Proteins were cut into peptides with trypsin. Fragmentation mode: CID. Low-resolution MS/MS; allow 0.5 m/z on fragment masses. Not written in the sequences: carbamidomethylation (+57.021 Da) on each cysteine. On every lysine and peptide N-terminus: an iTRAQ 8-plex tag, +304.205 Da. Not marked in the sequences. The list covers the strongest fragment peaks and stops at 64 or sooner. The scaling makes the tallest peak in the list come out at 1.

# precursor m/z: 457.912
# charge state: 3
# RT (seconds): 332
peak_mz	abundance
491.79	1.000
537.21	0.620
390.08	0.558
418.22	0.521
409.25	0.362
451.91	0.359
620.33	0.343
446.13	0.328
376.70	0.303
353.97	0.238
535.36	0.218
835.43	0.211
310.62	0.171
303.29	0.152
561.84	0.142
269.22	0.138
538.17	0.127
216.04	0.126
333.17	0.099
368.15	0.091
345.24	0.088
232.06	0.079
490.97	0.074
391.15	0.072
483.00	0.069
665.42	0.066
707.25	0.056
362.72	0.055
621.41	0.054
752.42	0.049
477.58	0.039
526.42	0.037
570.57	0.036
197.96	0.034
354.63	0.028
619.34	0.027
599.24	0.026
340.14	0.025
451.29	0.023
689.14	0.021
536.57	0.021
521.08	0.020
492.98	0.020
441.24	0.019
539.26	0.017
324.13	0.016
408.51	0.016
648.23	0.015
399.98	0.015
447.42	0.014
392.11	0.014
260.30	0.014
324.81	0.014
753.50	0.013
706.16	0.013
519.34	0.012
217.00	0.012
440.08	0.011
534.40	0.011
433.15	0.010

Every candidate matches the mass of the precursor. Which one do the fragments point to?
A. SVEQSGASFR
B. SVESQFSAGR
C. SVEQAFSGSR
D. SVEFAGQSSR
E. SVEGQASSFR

It is B, SVESQFSAGR. Matches among the b and y ions: 10 for A, 15 for B, 6 for C, 9 for D and 7 for E.

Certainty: firm
Annotated peaks: 232.06 y2; 269.22 y5++; 303.29 y3; 310.62 b3++; 333.17 y6++; 368.15 y7-NH3++ or y7-H2O++; 376.70 y7++; 390.08 y4; 391.15 y4 13C; 409.25 b5-H2O++; 418.22 b5++; 451.91 precursor-H2O+++; 491.79 b6++; 526.42 b7-H2O++; 535.36 b7++; 537.21 y5; 538.17 y5 13C; 561.84 b8-H2O++; 599.24 b9++; 620.33 b3; 621.41 b3 13C; 665.42 y6; 707.25 b4; 752.42 y7; 753.50 y7 13C; 835.43 b5